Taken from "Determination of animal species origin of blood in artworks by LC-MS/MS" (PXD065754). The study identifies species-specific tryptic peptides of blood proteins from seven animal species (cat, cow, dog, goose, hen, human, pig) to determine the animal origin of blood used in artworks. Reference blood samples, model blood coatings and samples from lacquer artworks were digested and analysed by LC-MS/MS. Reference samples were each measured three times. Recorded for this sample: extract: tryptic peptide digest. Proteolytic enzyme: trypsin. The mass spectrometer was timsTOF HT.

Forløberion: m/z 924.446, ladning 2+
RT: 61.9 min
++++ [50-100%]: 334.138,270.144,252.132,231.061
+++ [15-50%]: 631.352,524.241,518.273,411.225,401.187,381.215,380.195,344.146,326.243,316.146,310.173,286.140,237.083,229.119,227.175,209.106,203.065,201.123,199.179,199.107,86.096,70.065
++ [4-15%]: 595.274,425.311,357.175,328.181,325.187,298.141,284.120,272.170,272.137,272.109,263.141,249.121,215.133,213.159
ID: DDLPTAMSALSDLHAYK
ID confidence: 0.85
Calculated monoisotopic mass: 1846.8771 Da
Share of listed intensity explained: 45%
Cleavages seen: 6 of 16
Order not fixed by the main ion series: P4-D12, Y16-K17
Fragment annotation: 252.13 = internal PTA-H2O, 270.14 = internal PTA, 231.06 = b2, 518.27 = y4, 344.15 = b3, 310.17 = y2, 524.24 = b5-H2O, 381.22 = y3, 203.07 = a2, 70.07 = immonium P, 631.35 = y5, 401.19 = internal PTAM, 86.10 = immonium L/I, 595.27 = b6-H2O